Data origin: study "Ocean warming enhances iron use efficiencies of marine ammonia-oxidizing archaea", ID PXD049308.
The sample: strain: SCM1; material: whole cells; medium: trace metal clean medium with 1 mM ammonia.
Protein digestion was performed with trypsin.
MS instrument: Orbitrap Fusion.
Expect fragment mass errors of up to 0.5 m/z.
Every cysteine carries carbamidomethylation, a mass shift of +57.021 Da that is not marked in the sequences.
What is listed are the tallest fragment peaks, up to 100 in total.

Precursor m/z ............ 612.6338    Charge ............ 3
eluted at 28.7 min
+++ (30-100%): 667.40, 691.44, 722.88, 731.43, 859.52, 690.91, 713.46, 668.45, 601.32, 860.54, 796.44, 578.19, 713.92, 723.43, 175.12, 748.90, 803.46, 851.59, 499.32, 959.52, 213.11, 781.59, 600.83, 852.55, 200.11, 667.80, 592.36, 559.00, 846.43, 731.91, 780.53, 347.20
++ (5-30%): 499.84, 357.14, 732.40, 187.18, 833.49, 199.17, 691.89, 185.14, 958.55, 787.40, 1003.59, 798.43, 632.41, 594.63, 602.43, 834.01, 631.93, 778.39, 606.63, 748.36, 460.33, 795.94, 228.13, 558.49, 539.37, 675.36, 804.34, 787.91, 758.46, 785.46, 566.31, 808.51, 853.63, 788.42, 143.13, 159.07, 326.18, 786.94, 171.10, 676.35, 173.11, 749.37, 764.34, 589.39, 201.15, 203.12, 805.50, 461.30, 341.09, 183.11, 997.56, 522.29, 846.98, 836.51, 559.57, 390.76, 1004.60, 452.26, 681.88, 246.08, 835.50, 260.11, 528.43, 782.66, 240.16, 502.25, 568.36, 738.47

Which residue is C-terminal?
The residue is arginine (R).

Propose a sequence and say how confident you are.
1. SGTEQAMQSIKEEIER, 99%

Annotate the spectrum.
y1 175.12, b3-H2O 228.13, b3 246.08, b4-H2O 357.14, y8^2+ 502.25, y9^2+ 566.31, y10^2+ 631.93, y11^2+ 667.40, y5 675.36, y12^2+ 731.43, y6-H2O 785.46, y13^2+ 795.94, y6 803.46, y6 13C 804.34, b8 833.49, y14^2+ 846.43, y8 1003.59, y8 13C 1004.60

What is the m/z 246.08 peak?
The annotation at m/z 246.08 is b3, which stands for the first 3 residues (SGT), charge 1+.

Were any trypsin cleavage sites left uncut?
No cut occurred after K11, so the count is 1.

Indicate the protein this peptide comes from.
Cyclase/dehydrase (Nmar_0596, A9A363), residues 123 to 138.

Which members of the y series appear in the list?
y1, y5, y6, y8, y9, y10, y11, y12, y13 and y14.